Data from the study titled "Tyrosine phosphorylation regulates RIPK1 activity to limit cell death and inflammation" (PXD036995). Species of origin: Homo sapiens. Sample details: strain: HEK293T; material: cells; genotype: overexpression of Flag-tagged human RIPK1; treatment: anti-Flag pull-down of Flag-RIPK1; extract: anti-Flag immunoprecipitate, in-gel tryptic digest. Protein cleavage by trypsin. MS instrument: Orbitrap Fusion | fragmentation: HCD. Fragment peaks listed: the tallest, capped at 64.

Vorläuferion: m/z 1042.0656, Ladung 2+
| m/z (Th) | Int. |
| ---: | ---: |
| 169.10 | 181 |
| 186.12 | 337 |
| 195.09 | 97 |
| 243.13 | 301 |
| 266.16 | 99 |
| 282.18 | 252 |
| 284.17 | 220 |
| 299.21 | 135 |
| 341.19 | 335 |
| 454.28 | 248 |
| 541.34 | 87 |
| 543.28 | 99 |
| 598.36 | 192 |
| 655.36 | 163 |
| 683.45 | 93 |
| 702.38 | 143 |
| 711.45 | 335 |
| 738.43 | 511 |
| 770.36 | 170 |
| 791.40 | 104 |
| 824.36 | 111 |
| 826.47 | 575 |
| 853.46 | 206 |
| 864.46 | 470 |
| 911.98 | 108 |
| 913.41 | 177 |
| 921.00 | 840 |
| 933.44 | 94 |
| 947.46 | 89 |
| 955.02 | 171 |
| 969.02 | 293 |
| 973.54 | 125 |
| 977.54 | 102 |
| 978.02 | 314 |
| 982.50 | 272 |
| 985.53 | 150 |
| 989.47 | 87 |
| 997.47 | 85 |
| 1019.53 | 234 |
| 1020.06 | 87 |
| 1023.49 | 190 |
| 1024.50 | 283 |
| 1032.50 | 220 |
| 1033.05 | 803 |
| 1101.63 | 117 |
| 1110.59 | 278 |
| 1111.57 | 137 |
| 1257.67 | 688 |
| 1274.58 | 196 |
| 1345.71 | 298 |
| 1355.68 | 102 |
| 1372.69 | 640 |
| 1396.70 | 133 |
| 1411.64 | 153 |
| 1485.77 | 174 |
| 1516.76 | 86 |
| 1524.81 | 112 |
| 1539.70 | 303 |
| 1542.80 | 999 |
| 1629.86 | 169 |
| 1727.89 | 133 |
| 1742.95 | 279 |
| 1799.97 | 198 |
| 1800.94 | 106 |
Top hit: IELK(cam)GIDFKEDGNILGHK [0.90]
Molecular formula: C93H151N25O29
Matched intensity: 67%
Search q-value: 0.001
Protein match: Green fluorescent protein (GFP, P42212)
Taxon: Aequorea victoria
Order not fixed by the main ion series: G12-N13
Ions assigned: 1542.80 (y14); 921.00 (y16^2); 1033.05 (precursor-H2O^2); 1257.67 (y11); 1372.69 (y12); 826.47 (b7); 738.43 (y7); 864.46 (y15^2); 341.19 (y3); 711.45 (b6); 243.13 (b2); 1345.71 (b11); 969.02 (b17^2); 1742.95 (b15); 1110.59 (y10); 982.50 (y9); 454.28 (y4); 284.17 (y2); 853.46 (y8); 1799.97 (b16); 598.36 (b5); 1485.77 (y13); 1629.86 (b14); 985.53 (y17^2); 299.21 (int LK(cam)); 973.54 (b8); 1101.63 (b9); 1355.68 (y12-NH3); 266.16 (y2-H2O); 195.09 (int GH); 683.45 (a6); 541.34 (b4); 1516.76 (b13)